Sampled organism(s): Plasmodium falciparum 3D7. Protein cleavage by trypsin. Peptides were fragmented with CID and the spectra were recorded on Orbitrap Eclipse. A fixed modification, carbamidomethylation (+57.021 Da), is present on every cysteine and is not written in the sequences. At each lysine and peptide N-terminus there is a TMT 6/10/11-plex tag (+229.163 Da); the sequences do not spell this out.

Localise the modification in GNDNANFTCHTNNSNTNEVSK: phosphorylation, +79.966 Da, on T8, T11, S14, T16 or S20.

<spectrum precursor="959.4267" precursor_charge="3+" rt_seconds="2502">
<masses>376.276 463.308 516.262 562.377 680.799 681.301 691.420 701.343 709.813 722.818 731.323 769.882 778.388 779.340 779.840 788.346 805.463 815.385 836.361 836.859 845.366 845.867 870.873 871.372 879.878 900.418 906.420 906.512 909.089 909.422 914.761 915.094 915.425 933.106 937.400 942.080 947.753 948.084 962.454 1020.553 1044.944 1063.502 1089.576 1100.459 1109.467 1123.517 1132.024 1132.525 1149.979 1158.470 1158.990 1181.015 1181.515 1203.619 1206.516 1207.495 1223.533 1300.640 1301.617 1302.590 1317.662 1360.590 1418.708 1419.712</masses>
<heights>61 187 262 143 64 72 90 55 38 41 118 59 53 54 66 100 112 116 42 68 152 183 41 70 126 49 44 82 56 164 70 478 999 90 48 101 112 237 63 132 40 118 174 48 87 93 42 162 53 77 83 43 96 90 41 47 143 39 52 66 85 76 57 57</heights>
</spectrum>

Fits S14, not T16: y6 at 906.512 and y7 at 1020.553. ion(s): b11^2 at 731.323, b12^2 at 788.346 and b13^2 at 845.366 | fits: S14 | does not fit: T11. There is a fit between b11^2 at 731.323, b13^2 at 845.366 and b9 at 1223.533 and S14, and none between b11^2 at 731.323, b13^2 at 845.366 and b9 at 1223.533 and T8. The peptide is GNDNANFTCHTNNS[Phospho]NTNEVSK, with the modification on S14.

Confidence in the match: 0.99
Peak labels: 376.276 y1, 463.308 y2, 516.262 b3, 562.377 y3, 680.799 b10^2, 681.301 b10^2 13C, 691.420 y4, 701.343 b5, 731.323 b11^2, 778.388 y12-98^2, 779.340 b12-18^2, 779.840 b12-18^2 13C, 788.346 b12^2, 805.463 y5, 815.385 b6, 836.361 b13-18^2, 836.859 b13-17^2, 845.366 b13^2, 845.867 b13^2 13C, 879.878 b14-98^2, 906.512 y6, 962.454 b7, 1020.553 y7, 1063.502 b8, 1089.576 y8-98, 1132.024 y18-98^2, 1181.015 y18^2, 1181.515 y18^2 13C, 1203.619 y9-98, 1206.516 b9-17, 1207.495 b19^2, 1223.533 b9, 1317.662 y10-98, 1360.590 b10, 1418.708 y11-98, 1419.712 y11-98 13C